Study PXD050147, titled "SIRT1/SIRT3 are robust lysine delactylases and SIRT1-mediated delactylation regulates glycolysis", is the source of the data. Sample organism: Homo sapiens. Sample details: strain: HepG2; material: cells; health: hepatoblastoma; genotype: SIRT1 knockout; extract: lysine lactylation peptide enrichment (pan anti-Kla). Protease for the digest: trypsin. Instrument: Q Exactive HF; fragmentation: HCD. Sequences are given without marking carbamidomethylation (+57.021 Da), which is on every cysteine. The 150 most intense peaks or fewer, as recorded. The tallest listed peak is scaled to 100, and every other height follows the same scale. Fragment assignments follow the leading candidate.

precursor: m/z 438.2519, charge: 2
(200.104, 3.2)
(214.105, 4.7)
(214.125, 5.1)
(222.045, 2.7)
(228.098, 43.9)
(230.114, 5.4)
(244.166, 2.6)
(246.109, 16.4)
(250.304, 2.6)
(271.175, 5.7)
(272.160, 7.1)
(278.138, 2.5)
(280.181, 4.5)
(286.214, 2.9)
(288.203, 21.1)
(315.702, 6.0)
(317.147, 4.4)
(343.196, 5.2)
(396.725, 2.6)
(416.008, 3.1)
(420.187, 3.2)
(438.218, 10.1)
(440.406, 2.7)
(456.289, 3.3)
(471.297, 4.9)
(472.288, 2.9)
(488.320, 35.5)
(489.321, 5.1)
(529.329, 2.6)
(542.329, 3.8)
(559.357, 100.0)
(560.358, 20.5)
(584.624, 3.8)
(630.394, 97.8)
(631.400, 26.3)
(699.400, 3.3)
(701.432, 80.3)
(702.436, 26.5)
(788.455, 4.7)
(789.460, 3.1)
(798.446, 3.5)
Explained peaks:
228.098 → b3-H2O
230.114 → internal SAA
244.166 → internal AK(lac)-CO
246.109 → b3
271.175 → y2-NH3
272.160 → internal AK(lac)
280.181 → y4^2
288.203 → y2
315.702 → y5^2
317.147 → b4
343.196 → internal AAK(lac)
471.297 → y3-NH3
488.320 → y3
489.321 → y3 M+1
542.329 → y4-NH3
559.357 → y4
560.358 → y4 M+1
630.394 → y5
631.400 → y5 M+1
701.432 → y6
702.436 → y6 M+1
788.455 → y7
789.460 → y7 M+1
Sequence: SSAAAK(lac)LR - leaning